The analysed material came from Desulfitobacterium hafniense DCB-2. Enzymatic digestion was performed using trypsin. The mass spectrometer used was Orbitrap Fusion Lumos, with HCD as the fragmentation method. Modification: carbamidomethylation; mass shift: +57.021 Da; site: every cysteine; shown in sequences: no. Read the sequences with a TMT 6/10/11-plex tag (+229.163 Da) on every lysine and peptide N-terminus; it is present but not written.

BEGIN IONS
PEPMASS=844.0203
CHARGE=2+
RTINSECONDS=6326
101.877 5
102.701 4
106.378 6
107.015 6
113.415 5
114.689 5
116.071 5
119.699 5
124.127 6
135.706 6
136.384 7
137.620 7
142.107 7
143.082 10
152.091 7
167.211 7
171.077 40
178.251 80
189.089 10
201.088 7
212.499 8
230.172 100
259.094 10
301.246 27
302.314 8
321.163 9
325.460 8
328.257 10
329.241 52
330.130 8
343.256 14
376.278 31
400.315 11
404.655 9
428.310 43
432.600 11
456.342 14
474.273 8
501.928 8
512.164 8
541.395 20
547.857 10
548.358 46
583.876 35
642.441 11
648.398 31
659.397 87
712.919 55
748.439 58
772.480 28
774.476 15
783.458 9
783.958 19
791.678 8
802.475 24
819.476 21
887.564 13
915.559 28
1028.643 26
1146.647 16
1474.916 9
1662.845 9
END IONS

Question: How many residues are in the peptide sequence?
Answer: Its length is 11 residues.

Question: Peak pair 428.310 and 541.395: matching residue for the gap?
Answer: Observed difference: 113.085. Matching residue: leucine or isoleucine (L/I). Residue mass: 113.084.

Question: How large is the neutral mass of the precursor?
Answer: 1686.026 Da, where the mass equals 2 times (m/z − 1.00728).

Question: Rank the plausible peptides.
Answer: {"VVITCLLPGEK": "very high"}

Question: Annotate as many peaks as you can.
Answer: [(230.17, "tag ion"), (301.25, "a1"), (329.24, "b1"), (376.28, "y1"), (400.32, "a2"), (428.31, "b2"), (541.40, "b3"), (642.44, "b4"), (659.40, "y4"), (772.48, "y5"), (774.48, "a5"), (802.48, "b5"), (887.56, "a6"), (915.56, "b6"), (1028.64, "b7"), (1146.65, "y8")]

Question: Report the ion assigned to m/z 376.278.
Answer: Ion: y1. m/z: 376.278. Corresponds to the last residue (K), charge 1+.

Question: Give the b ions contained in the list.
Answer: b1, b2, b3, b4, b5, b6 and b7.

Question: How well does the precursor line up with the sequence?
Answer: m/z (calc) = 844.0151; error = +6.2 ppm.